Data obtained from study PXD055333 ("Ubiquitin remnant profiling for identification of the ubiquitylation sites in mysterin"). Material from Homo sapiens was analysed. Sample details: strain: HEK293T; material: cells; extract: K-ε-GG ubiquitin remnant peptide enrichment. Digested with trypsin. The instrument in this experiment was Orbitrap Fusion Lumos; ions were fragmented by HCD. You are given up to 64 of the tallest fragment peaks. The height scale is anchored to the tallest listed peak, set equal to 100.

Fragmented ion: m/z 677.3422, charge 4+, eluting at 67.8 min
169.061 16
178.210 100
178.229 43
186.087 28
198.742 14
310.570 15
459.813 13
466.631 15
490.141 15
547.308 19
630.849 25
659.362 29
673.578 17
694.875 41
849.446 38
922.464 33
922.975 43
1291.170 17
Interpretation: IFDLGSDNEEVVAGPAPAHAK[+114.0429]EGLR (low)
Peak assignments: 630.85: y11^2, 659.36: y12^2, 694.88: y13^2, 849.45: y16-18^2, 922.98: y17^2